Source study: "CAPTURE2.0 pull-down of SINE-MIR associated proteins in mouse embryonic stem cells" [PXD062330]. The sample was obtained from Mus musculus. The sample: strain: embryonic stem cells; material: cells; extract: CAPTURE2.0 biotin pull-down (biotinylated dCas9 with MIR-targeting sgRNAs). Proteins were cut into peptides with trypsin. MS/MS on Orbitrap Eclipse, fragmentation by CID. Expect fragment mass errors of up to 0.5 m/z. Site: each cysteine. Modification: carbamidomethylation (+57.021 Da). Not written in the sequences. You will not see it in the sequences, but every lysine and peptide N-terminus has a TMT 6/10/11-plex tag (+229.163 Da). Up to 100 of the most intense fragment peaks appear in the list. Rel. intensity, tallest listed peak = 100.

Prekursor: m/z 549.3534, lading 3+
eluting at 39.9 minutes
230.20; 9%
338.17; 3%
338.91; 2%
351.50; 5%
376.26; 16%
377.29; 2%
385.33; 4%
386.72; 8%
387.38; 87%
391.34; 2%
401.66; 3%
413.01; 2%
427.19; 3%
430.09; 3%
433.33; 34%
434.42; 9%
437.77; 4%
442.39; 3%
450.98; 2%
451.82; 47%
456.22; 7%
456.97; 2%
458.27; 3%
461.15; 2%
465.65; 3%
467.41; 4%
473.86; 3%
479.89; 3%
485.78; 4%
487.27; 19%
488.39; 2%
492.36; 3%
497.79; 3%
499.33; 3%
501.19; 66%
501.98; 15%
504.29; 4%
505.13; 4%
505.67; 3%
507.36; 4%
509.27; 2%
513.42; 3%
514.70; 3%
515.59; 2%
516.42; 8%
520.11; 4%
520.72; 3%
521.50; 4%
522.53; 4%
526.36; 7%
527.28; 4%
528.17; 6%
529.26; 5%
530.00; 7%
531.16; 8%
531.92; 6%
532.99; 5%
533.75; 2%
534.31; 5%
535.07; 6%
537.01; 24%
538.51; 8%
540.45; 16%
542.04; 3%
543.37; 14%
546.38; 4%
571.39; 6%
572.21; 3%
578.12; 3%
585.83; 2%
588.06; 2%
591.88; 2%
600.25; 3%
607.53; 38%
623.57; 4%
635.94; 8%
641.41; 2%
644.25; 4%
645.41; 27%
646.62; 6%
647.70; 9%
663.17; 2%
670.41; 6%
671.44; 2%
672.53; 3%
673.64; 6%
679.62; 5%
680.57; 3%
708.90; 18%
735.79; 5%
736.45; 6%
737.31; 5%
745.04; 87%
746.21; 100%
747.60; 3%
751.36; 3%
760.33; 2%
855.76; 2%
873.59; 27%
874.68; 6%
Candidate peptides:
  AKDEVVLGK - high
Modified residues: only the fixed ones; Calculated monoisotopic mass: 1645.0383 Da; Matched intensity: 39%; Bonds covered: 6 of 8; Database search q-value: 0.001; Species: Mus musculus; Observed mass: 1645.038 Da
Assigned peaks:
* 387.38 = b3++
* 501.19 = b5++
* 451.82 = b4++
* 607.53 = b7++
* 433.33 = y2
* 645.41 = y4
* 873.59 = y6
* 376.26 = y1
* 543.37 = precursor-H2O+++
* 434.42 = y2 iso1
* 635.94 = b8++
* 874.68 = y6 iso1
* 546.38 = y3
* 377.29 = y1 iso1